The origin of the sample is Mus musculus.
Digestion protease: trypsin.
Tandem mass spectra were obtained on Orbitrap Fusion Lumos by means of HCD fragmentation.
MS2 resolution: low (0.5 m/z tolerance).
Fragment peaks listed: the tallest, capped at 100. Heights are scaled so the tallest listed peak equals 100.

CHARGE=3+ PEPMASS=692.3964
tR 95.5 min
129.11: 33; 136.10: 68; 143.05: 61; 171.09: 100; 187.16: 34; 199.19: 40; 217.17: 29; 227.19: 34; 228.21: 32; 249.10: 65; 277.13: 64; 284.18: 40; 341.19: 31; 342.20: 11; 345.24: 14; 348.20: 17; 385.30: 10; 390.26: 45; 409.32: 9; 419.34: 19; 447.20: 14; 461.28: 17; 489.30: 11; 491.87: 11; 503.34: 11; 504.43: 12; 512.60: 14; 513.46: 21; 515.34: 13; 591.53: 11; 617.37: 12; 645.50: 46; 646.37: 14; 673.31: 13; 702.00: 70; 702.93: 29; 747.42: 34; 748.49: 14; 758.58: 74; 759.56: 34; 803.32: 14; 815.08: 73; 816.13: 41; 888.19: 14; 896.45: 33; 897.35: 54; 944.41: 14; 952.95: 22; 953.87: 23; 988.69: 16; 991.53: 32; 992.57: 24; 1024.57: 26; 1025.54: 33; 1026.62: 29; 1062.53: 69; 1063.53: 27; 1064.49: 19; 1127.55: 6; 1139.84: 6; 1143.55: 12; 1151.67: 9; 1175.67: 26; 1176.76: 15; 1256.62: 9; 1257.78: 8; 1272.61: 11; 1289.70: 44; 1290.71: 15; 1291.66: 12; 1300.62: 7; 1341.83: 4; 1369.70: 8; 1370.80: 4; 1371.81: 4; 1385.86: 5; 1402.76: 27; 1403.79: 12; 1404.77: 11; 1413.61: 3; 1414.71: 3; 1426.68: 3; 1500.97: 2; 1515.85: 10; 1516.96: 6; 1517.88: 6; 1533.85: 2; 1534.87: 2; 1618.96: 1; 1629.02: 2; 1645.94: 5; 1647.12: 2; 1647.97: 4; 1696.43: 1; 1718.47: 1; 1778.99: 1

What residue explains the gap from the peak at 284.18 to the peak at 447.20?
A residue mass of 163.06, that of tyrosine (Y), matches the observed gap of 163.02.

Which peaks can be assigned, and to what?
646.37 -> y5; 747.42 -> y6 +T; 991.53 -> y8 +ED; 1062.53 -> y9 +A; 1175.67 -> y10 +L; 1289.70 -> y11 +N; 645.50 -> y11++; 1402.76 -> y12 +L; 702.00 -> y12++; 1515.85 -> y13 +L; 758.58 -> y13++; 1629.02 -> y14 +L; 815.08 -> y14++; 896.45 -> y15++ +Y; 952.95 -> y16++ +L; 988.69 -> y17++ +A; 171.09 -> b2 +VA; 284.18 -> b3 +L; 447.20 -> b4 +Y; 673.31 -> b6 +LL; 129.11 -> y1-H2O; 1272.61 -> y11-NH3; 143.05 -> a2; 136.10 -> imm Y; 748.49 -> y6 iso1; 992.57 -> y8 iso1; 1063.53 -> y9 iso1; 1176.76 -> y10 iso1; 1290.71 -> y11 iso1; 1403.79 -> y12 iso1; 1516.96 -> y13 iso1

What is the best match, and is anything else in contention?
- VALYLLLNLAEDTRTELK | near certain, 99%

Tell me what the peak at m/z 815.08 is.
Peak m/z 815.08 -> y14++: the last 14 residues (LLLNLAEDTRTELK), charge 2+.

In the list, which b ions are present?
b2, b3, b4 and b6.

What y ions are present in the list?
y5, y6, y8, y9, y10, y11, y12, y13, y14, y15, y16 and y17.